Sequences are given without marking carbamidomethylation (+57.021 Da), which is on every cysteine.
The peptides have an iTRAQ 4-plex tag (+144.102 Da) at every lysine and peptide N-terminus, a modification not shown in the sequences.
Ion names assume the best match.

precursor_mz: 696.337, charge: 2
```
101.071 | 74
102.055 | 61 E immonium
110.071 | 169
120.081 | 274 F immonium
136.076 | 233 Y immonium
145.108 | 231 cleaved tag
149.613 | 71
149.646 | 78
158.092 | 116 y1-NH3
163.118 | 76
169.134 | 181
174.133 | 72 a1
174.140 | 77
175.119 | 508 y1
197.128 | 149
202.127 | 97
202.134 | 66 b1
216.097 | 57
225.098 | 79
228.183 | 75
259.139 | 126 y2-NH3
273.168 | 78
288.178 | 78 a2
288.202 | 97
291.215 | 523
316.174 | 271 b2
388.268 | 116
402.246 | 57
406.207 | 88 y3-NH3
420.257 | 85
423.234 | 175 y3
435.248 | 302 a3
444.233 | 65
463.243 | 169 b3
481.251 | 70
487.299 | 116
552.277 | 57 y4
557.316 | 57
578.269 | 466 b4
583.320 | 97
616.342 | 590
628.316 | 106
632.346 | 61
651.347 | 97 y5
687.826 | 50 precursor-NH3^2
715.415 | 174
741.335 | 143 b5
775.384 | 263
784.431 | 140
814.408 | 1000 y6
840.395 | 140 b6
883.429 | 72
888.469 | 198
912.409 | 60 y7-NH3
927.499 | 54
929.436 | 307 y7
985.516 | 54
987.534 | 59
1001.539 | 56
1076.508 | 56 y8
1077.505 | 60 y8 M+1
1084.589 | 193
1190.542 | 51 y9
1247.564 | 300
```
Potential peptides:
1) GNFN[Deamidated]YVEFTR 99%
PTMs: deamidation on N4
Elemental formula: C61[13C]3H90N15[15N]O19
Theoretical neutral mass: 1390.6639 Da
Bond coverage: 8 of 9
Observed mass: 1390.659 Da
Order not shown by the fragments: F8-T9

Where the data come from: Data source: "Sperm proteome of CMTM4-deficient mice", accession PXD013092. Species of origin: Mus musculus. Proteolysis: trypsin. Instrument for these spectra: Q Exactive.